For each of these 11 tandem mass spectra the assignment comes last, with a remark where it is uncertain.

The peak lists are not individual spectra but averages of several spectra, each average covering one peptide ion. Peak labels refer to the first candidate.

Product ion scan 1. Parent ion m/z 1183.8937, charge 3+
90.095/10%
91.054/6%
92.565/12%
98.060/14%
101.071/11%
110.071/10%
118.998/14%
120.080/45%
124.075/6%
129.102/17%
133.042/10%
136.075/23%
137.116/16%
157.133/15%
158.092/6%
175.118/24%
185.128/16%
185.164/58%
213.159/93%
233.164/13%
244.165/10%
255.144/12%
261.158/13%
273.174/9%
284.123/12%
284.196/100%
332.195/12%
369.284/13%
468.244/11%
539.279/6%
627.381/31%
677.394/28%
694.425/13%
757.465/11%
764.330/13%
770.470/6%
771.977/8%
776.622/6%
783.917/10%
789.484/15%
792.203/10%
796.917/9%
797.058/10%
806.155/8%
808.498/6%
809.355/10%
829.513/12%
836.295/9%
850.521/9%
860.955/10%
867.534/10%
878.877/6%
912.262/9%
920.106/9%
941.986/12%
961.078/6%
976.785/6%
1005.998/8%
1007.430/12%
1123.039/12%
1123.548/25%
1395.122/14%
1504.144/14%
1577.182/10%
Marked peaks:
m/z 175.118: y1
m/z 627.381: y5
m/z 677.394: y12++
m/z 1005.998: y17++
m/z 1123.039: y19++
m/z 1395.122: y24++
m/z 1577.182: y27++
m/z 213.159: b2
m/z 284.196: b3
m/z 158.092: y1-NH3
m/z 255.144: y2-NH3
m/z 185.164: a2
m/z 157.133: int AL-CO
m/z 185.128: int AL
m/z 233.164: int LF-CO
m/z 261.158: int LF
m/z 332.195: int ALF
m/z 101.071: imm. Q
m/z 120.080: imm. F
m/z 133.042: imm. C(cam)
m/z 136.075: imm. Y
m/z 1123.548: y19++ M+1
Possible identities:
1. LVALFGC(cam)GDQEDYAEYFCDALGTIRDIIEPR	90%
PTMs: carbamidomethylation on C7; Bonds covered: 9 of 30; Residues the ladder does not order: L1-V2, F5-C7, G8-D12, Y13-A14, E15-D19, A20-D26, I27-P30

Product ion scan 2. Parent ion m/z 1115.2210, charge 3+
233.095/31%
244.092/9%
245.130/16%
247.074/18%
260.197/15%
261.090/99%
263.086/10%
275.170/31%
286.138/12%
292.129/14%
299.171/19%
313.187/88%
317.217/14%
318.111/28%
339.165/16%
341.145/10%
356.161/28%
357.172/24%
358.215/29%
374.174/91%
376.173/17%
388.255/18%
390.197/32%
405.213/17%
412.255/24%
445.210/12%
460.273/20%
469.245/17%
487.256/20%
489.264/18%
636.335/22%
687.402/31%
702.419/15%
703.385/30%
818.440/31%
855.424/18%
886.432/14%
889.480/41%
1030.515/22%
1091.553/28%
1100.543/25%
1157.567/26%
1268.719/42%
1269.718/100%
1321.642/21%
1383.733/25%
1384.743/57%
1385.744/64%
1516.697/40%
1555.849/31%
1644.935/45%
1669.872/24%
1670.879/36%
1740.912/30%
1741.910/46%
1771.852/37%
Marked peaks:
m/z 260.197: y2
m/z 460.273: y4
m/z 687.402: y7
m/z 818.440: y8
m/z 889.480: y9
m/z 1091.553: y11
m/z 247.074: b2
m/z 318.111: b3
Possible identities:
1. MDAWLSGPNANKIEVVIANNDAMAMGAVEALK	90%
PTMs: none; Bonds covered: 8 of 31; Residues the ladder does not order: M1-D2, W4-D21, A22-M23, G26-V28, E29-A30, L31-K32

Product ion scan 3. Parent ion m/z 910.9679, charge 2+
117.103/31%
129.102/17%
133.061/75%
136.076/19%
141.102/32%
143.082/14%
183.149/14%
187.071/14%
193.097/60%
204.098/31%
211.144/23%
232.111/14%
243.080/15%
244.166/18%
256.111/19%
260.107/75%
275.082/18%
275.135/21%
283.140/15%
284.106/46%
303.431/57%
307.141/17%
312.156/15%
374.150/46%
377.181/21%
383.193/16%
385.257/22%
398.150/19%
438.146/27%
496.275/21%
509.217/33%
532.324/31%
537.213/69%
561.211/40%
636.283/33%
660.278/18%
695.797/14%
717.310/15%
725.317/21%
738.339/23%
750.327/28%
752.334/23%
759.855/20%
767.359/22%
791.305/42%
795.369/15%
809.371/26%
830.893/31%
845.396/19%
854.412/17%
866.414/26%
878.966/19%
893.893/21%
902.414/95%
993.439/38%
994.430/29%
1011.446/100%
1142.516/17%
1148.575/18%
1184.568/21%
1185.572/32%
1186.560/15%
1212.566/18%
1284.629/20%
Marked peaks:
m/z 385.257: y3
m/z 532.324: y4
m/z 1212.566: y10
m/z 854.412: y15++
m/z 211.144: b2
m/z 496.275: b5
m/z 1148.575: y10-CH4SO
m/z 183.149: a2
m/z 878.966: parent-CH4SO++
Possible identities:
1. LPVDALTM(ox)M(ox)GLDFPLR	90%
PTMs: oxidation on M8 and oxidation on M9; Bonds covered: 6 of 15; Residues the ladder does not order: V3-A5, T7-D12, P14-R16

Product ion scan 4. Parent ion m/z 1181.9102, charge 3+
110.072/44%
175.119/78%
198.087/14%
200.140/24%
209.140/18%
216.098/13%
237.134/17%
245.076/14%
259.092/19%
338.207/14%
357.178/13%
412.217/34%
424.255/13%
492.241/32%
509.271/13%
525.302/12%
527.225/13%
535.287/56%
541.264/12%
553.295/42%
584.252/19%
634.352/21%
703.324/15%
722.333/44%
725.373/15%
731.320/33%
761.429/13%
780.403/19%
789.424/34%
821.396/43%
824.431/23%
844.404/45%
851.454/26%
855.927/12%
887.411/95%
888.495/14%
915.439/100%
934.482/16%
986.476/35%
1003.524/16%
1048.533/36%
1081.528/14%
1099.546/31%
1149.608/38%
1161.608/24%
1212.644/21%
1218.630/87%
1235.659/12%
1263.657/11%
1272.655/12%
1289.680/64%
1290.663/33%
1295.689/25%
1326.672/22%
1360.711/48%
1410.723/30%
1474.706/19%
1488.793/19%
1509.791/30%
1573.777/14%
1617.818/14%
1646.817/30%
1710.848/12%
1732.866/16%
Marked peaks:
m/z 175.119: y1
m/z 492.241: y4
m/z 722.333: y6
m/z 821.396: y7
m/z 934.482: y8
m/z 1048.533: y9
m/z 1161.608: y10
m/z 1218.630: y11
m/z 1289.680: y12
m/z 1360.711: y13
m/z 1488.793: y14
m/z 1617.818: y15
m/z 1732.866: y16
m/z 527.225: b4
m/z 584.252: b5
m/z 731.320: b6
m/z 844.404: b7
m/z 915.439: b8
m/z 1099.546: b10
m/z 1272.655: y12-NH3
m/z 780.403: b7-CH4SO
m/z 851.454: b8-CH4SO
m/z 1081.528: b10-H2O
m/z 541.264: b10-H2O++
m/z 703.324: a6
m/z 245.076: int DE
m/z 259.092: int EE
m/z 110.072: imm. H
m/z 1290.663: y12 M+1
Possible identities:
1. M(ox)LEHGFIAPSIN(deam)IEELDEQAAGLNIVTETTDR	99%
PTMs: oxidation on M1 and deamidation on N12; Bonds covered: 19 of 31; Residues the ladder does not order: M1-H4, P9-S10, I11-L16, T27-E28, T29-D31

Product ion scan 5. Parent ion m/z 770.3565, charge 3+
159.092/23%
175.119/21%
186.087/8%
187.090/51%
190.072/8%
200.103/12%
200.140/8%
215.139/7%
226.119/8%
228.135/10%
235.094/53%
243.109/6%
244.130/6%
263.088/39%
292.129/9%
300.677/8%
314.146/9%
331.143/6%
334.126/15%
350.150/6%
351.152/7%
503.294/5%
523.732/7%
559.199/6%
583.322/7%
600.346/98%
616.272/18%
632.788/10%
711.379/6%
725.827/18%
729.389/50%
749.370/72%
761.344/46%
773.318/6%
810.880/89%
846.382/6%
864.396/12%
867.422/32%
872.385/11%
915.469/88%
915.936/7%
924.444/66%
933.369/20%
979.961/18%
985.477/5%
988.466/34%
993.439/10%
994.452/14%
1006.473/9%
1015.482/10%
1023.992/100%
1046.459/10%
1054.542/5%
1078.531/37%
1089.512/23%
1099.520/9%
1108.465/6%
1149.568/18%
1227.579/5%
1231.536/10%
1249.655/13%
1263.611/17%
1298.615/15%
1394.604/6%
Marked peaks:
m/z 175.119: y1
m/z 749.370: y6
m/z 864.396: y7
m/z 993.439: y8
m/z 1108.465: y9
m/z 632.788: y10++
m/z 725.827: y11++
m/z 761.344: y12++
m/z 810.880: y13++
m/z 867.422: y14++
m/z 924.444: y15++
m/z 988.466: y16++
m/z 1023.992: y17++
m/z 1089.512: y18++
m/z 263.088: b2
m/z 334.126: b3
m/z 915.936: y15-NH3++
m/z 979.961: y16-NH3++
m/z 1015.482: y17-NH3++
m/z 559.199: b5-NH3
m/z 1298.615: b11-H2O
m/z 235.094: a2
m/z 186.087: int GQ
m/z 200.103: int AQ
m/z 200.140: int NI-CO
m/z 228.135: int NI
m/z 243.109: int QN
m/z 314.146: int AQN
m/z 331.143: int MAQ
m/z 159.092: imm. W
Possible identities:
1. MMAQNIVAWRDEN(deam)GQFQNR	99%
PTMs: deamidation on N13; Bonds covered: 14 of 18; Residues the ladder does not order: G14-N18

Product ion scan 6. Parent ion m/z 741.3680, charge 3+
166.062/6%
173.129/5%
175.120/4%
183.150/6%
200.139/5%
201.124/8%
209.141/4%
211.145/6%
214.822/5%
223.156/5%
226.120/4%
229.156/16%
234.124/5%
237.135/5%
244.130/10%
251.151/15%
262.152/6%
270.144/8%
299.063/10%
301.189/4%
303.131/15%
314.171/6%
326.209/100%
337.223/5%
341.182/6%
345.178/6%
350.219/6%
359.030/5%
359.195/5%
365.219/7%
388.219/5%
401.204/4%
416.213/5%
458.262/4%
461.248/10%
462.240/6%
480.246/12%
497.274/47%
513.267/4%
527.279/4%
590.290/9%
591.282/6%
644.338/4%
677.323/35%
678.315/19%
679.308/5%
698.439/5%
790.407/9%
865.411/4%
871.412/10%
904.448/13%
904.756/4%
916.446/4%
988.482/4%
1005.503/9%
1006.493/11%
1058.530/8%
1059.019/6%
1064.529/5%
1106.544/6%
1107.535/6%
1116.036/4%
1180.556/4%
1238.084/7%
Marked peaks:
m/z 175.120: y1
m/z 262.152: y2
m/z 461.248: y4
m/z 590.290: y5
m/z 677.323: y6
m/z 790.407: y7
m/z 904.448: y8
m/z 1005.503: y9
m/z 1106.544: y10
m/z 201.124: b2
m/z 359.195: b4
m/z 458.262: b5
m/z 270.144: b3-H2O
m/z 341.182: b4-H2O
m/z 173.129: a2
m/z 345.178: int SSAV
m/z 401.204: int LSEA
m/z 416.213: int TNLS
m/z 678.315: y6 M+1
m/z 679.308: y6 M+2
m/z 1006.493: y9 M+1
m/z 1107.535: y10 M+1
Possible identities:
1. LSSAVTNLN(deam)NTTTNLSEAQSR	40%
2. LSSAVTNLNN(deam)TTTNLSEAQSR	30%
3. LSSAVTN(deam)LNNTTTNLSEAQSR	30%
The site of the modification is ambiguous.

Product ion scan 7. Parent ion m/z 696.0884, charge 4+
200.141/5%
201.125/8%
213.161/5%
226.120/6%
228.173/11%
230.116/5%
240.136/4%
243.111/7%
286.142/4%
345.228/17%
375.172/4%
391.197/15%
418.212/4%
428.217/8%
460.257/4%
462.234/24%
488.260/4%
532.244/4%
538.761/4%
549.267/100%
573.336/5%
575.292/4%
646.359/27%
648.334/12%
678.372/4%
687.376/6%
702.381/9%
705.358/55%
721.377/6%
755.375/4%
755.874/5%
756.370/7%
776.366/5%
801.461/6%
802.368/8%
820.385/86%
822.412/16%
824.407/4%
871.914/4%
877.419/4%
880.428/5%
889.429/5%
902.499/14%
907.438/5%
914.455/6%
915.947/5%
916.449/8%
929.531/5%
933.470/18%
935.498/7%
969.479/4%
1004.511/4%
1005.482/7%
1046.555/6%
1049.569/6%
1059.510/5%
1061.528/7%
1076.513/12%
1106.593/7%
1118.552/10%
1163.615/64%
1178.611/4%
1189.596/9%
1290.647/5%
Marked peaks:
m/z 391.197: y3
m/z 462.234: y4
m/z 549.267: y5
m/z 648.334: y6
m/z 705.358: y7
m/z 820.385: y8
m/z 933.470: y9
m/z 1004.511: y10
m/z 1061.528: y11
m/z 1118.552: y12
m/z 375.172: b3
m/z 488.260: b4
m/z 575.292: b5
m/z 776.366: b7
m/z 877.419: b8
m/z 1005.482: b9
m/z 1076.513: b10
m/z 538.761: b10++
m/z 1189.596: b11
m/z 1290.647: b12
m/z 889.429: b18++
m/z 532.244: y5-NH3
m/z 802.368: y8-H2O
m/z 916.449: y9-NH3
m/z 880.428: b18-H2O++
m/z 915.947: b19-H2O++
m/z 460.257: a4
m/z 201.125: int LS
m/z 230.116: int TQ
m/z 286.142: int IDG
Possible identities:
1. MKDLSSNTQALTGTNTGGAIDGVSATDR	99%
PTMs: none; Bonds covered: 19 of 27; Residues the ladder does not order: M1-D3, S6-N7, G13-T16, T26-R28

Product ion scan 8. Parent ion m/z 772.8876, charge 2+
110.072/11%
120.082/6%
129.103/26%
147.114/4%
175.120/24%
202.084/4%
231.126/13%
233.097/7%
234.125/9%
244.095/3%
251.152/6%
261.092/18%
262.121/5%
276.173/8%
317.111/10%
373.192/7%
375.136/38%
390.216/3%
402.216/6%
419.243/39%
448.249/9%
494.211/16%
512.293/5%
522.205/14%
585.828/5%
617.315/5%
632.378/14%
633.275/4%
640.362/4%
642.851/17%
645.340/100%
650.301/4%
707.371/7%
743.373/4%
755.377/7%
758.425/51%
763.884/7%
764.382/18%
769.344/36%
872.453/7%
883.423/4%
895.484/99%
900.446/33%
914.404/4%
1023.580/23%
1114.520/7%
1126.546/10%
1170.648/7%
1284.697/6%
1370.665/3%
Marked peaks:
m/z 175.120: y1
m/z 419.243: y3
m/z 645.340: y5
m/z 758.425: y6
m/z 895.484: y7
m/z 448.249: y7++
m/z 1023.580: y8
m/z 512.293: y8++
m/z 1170.648: y9
m/z 585.828: y9++
m/z 1284.697: y10
m/z 642.851: y10++
m/z 707.371: y11++
m/z 261.092: b2
m/z 375.136: b3
m/z 522.205: b4
m/z 650.301: b5
m/z 900.446: b7
m/z 1126.546: b9
m/z 1370.665: b11
m/z 402.216: y3-NH3
m/z 633.275: b5-NH3
m/z 769.344: b6-H2O
m/z 883.423: b7-NH3
m/z 233.097: a2
m/z 494.211: a4
m/z 872.453: a7
m/z 763.884: parent-H2O++
m/z 764.382: parent-NH3++
m/z 234.125: int NF-CO
m/z 244.095: int EN
m/z 251.152: int HL
m/z 262.121: int NF
m/z 276.173: int FK
m/z 390.216: int NFK
m/z 110.072: imm. H
m/z 120.082: imm. F
Possible identities:
1. MENFKHLPEPFR	99%
PTMs: none; Bonds covered: 9 of 11; Residues the ladder does not order: P8-E9, P10-F11

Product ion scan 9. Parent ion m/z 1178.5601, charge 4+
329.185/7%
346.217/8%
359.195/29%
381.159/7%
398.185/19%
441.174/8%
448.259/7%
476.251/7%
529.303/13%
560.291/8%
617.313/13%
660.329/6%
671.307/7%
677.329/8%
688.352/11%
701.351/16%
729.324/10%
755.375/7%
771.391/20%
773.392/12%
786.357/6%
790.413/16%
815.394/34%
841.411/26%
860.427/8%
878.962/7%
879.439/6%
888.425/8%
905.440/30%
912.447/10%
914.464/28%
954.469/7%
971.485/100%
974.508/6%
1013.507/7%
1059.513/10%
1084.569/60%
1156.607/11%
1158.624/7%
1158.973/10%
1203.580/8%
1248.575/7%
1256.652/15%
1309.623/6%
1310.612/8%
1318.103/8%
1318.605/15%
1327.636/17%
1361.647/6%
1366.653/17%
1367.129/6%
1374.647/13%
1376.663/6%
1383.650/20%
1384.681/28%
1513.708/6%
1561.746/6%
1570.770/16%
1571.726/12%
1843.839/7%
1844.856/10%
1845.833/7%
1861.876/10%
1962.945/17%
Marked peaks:
m/z 359.195: y3
m/z 529.303: y5
m/z 701.351: y7
m/z 815.394: y8
m/z 914.464: y9
m/z 971.485: y10
m/z 1084.569: y11
m/z 1256.652: y13
m/z 1383.650: y38+++
m/z 329.185: b3
m/z 476.251: b4
m/z 677.329: b6
m/z 790.413: b7
m/z 905.440: b8
m/z 1248.575: b11
m/z 1361.647: b12
m/z 1962.945: b17
m/z 954.469: y10-NH3
m/z 773.392: b7-NH3
m/z 888.425: b8-NH3
m/z 1861.876: b33-H2O++
m/z 448.259: a4
m/z 560.291: int PYIW
m/z 617.313: int PYIWG
m/z 688.352: int PYIWGA
Possible identities:
1. LTNFSNLDPDMLNKPFDPN(deam)N(deam)DYSIPYIWGATAIGVNGDAVDPK	65%
2. LTNFSNLDPDMLN(deam)KPFDPN(deam)NDYSIPYIWGATAIGVNGDAVDPK	15%
3. LTNFSNLDPDMLN(deam)KPFDPNN(deam)DYSIPYIWGATAIGVNGDAVDPK	10%
The site of the modification is ambiguous.

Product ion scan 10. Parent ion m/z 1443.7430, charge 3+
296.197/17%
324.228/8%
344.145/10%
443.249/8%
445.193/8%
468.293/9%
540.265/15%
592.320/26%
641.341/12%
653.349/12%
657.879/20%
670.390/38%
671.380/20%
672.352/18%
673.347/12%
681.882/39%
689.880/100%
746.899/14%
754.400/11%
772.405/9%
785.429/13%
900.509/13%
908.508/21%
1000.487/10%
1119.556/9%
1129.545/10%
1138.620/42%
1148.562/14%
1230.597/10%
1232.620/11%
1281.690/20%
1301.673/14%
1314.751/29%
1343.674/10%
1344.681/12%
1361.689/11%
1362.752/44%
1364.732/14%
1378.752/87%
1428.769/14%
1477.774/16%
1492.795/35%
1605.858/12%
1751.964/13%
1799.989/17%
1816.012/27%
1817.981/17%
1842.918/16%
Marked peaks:
m/z 468.293: y4
m/z 672.352: y6
m/z 785.429: y7
m/z 1281.690: y12
m/z 641.341: y12++
m/z 1378.752: y13
m/z 689.880: y13++
m/z 1492.795: y14
m/z 746.899: y14++
m/z 1605.858: y15
m/z 1816.012: y17
m/z 908.508: y17++
m/z 443.249: b4
m/z 772.405: b7
m/z 1000.487: b10
m/z 1361.689: b13
m/z 1314.751: y13-CH4SO
m/z 657.879: y13-CH4SO++
m/z 296.197: b3-H2O
m/z 540.265: b5-H2O
m/z 653.349: b6-H2O
m/z 754.400: b7-H2O
m/z 1129.545: b11-H2O
m/z 1230.597: b12-H2O
m/z 1343.674: b13-H2O
m/z 1344.681: b13-NH3
m/z 324.228: int PII
m/z 344.145: int VED
m/z 445.193: int TVED
m/z 673.347: y6 M+1
Possible identities:
1. LTVEDLTGGNFTITN(deam)GGVFGSLMSTPIINPPQSAILGM(ox)HAIK	90%
PTMs: deamidation on N15 and oxidation on M38; Bonds covered: 12 of 41; Residues the ladder does not order: L1-E4, D5-T7, G8-N10, F11-I13, T14-T25, P26-I27, P31-I35, G37-M38, H39-K42

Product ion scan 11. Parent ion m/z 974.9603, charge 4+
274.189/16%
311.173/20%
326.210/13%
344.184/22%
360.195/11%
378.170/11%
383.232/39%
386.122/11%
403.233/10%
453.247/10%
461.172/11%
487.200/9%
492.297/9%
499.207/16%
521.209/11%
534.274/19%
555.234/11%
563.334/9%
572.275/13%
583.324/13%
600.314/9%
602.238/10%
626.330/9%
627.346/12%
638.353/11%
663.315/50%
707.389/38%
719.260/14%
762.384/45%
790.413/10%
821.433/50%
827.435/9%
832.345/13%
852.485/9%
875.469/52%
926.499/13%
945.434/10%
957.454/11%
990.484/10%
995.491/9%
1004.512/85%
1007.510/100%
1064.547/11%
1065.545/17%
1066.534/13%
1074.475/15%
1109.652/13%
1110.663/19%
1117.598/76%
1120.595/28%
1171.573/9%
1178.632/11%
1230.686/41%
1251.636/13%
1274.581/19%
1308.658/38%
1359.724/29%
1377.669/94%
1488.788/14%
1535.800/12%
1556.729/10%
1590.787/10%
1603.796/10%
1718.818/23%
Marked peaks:
m/z 492.297: y4
m/z 563.334: y5
m/z 707.389: y7
m/z 821.433: y8
m/z 1007.510: y9
m/z 1120.595: y10
m/z 1251.636: y11
m/z 1308.658: y12
m/z 1535.800: y14
m/z 626.330: b6
m/z 1274.581: b12
m/z 1556.729: b15
m/z 990.484: y9-NH3
m/z 311.173: int PNV
m/z 453.247: int PNVAA
m/z 521.209: int PYME
m/z 600.314: int PNVAAF
Possible identities:
1. LMPNVAAFNSDNPANPYMEGEVNLGMIWNGSAFVAR	90%
PTMs: none; Bonds covered: 12 of 35; Residues the ladder does not order: L1-A6, A7-N12, P13-N15, P16-V22, N23-L24, G30-S31, F33-R36

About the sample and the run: The sample originates from Escherichia coli. Fragmentation type: HCD.